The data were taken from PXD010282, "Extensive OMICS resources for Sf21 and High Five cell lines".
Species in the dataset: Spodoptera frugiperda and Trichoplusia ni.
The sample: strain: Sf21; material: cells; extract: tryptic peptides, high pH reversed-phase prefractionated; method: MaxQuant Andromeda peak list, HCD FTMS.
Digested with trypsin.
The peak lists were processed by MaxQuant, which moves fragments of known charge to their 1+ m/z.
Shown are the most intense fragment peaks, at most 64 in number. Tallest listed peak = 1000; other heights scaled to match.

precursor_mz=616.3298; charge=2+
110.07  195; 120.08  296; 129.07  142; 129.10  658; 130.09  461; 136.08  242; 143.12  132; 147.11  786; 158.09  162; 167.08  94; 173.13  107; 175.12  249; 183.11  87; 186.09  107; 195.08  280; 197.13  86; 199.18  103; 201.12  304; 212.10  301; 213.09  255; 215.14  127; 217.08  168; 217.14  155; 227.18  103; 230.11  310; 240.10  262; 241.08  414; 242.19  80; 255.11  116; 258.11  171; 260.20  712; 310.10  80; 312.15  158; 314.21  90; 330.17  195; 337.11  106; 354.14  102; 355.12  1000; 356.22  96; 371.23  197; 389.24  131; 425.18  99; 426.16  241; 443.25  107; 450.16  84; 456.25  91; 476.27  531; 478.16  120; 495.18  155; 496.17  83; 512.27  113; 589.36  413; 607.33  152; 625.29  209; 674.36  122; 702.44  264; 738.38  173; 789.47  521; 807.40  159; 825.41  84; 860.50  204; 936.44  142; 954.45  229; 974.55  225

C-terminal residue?
Lysine, i.e. K.

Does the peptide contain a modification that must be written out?
No modifications to list.

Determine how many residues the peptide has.
Peptide length = 11 residues.

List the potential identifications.
QENASLLSEIK
Posterior probability: 99%

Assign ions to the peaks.
b3-NH3 (355.12) | y1 (147.11) | y2 (260.20) | y1-H2O (129.10) | y4 (476.27) | y7 (789.47) | y1-NH3 (130.09) | b2-NH3 (241.08) | y5 (589.36) | a2 (230.11) | int. SL (201.12) | y6 (702.44) | b2-H2O (240.10) | b4-NH3 (426.16) | b9-H2O (954.45) | y9 (974.55) | b6-H2O (625.29) | y3-H2O (371.23) | int. LSE (330.17) | b7-H2O (738.38) | b2 (258.11) | int. SE (217.08) | int. NA-CO (158.09) | int. LSE-H2O (312.15) | p-H2O²⁺ (607.33) | y3 (389.24) | int. SL-CO (173.13) | int. NA (186.09) | int. LLSE (443.25) | int. LL-CO (199.18) | int. LL (227.18) | b3-H2O (354.14) | b4-H2O (425.18) | int. SLL (314.21) | int. SL-H2O (183.11) | b8-H2O (825.41) | y2-H2O (242.19)

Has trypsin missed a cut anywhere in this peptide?
There are none.

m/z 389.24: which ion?
It is y3 at m/z 389.24: the last 3 residues (EIK), charge 1+.

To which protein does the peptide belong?
GRIP and coiled-coil domain-containing protein 2 isoform X1 (LOC118263096, A0A9R0CVN5, Spodoptera frugiperda), residues 586 to 596; it is shared, with other genes numbering 2.